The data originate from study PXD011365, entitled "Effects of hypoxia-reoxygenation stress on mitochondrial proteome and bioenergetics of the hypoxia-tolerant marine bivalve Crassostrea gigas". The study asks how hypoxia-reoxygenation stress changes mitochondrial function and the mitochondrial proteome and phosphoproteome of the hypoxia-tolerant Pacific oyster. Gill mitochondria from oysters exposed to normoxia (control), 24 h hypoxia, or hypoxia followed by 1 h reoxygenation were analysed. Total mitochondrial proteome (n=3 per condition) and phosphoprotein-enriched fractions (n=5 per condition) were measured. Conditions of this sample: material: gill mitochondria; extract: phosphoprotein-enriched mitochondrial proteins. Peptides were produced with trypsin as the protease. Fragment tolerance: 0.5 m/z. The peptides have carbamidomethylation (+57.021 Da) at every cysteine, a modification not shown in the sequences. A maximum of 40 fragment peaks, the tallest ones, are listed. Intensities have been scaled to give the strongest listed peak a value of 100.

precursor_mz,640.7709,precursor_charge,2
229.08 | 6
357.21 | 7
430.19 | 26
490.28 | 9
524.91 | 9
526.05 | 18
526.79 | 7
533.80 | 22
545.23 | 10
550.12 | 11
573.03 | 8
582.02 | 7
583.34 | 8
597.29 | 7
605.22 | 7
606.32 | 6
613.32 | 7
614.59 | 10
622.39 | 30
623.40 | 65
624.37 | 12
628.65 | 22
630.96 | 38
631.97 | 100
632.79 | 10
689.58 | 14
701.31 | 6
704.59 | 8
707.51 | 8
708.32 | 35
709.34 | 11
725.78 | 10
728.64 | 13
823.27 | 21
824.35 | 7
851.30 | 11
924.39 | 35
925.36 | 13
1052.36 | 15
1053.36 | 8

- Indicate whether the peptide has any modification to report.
  None to report.

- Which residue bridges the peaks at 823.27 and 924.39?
  The distance between the peaks is 101.12, which fits the residue mass of threonine (T), 101.05.

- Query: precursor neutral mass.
  From (m/z − 1.00728) × 2 we get 1279.527 Da.

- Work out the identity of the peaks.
  b2 229.08
b4 357.21
y4 430.19
y10^2 526.79
y5 545.23
parent-H2O^2 631.97
y6 708.32
y6 M+1 709.34
y7 823.27
y7 M+1 824.35
b8 851.30
y8 924.39
y8 M+1 925.36
y10 1052.36
y10 M+1 1053.36

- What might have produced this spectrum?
  1. NNGATDYDPADK	0.99

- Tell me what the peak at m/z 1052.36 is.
  That's y10 at m/z 1052.36, in other words the last 10 residues (GATDYDPADK), charge 1+.

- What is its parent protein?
  60S ribosomal protein L3 (CGI_10010529, K1Q1F4), residues 384 to 395 (shared; other genes: 3).

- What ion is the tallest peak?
  The ion parent-H2O^2 accounts for m/z 631.97: the whole peptide after loss of water.

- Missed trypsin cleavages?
  No site was missed.